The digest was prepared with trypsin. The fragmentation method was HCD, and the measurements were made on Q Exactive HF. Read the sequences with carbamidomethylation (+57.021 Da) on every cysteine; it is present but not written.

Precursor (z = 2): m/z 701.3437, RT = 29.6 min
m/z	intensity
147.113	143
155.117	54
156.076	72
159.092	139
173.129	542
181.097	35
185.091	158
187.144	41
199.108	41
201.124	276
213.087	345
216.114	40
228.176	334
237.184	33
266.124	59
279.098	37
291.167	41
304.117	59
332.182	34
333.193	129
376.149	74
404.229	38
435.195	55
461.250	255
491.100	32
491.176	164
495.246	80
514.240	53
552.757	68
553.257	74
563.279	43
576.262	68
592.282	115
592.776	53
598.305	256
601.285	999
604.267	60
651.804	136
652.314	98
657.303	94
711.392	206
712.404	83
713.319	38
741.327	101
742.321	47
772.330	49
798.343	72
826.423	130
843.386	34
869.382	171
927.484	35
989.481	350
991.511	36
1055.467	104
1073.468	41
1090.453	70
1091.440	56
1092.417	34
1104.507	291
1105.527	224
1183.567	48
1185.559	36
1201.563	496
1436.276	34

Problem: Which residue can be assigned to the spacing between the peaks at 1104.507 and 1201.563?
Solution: gap=97.056; residue=proline (P); residue mass=97.053

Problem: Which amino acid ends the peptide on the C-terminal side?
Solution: It is lysine (K).

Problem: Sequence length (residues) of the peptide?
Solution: The peptide is 12 residues long.

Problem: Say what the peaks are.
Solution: y10^2 601.285 | a2 173.129 | y10 1201.563 | y8 989.481 | internal PD 213.087 | y9 1104.507 | b2 201.124 | y5 598.305 | y4 461.250 | y6 711.392 | internal PDYD 491.176 | internal PD-CO 185.091 | y1 147.113 | imm. W 159.092 | y11^2 651.804 | y7 826.423 | y2 333.193 | y10-H2O^2 592.282 | y8^2 495.246 | internal PDY 376.149 | y9^2 13C 553.257 | y9^2 552.757 | b5 576.262 | internal HGA 266.124 | y10-NH3^2 592.776 | y10-H2O 1183.567 | internal TP 199.108 | y3 404.229 | internal DY 279.098 | internal TP-H2O 181.097

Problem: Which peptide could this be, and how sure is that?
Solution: VTPDYDLHGAWK
Reliability: 0.99

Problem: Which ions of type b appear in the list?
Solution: b2 and b5.

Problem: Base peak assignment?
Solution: m/z 601.285 = y10^2; the last 10 residues (PDYDLHGAWK), charge 2+.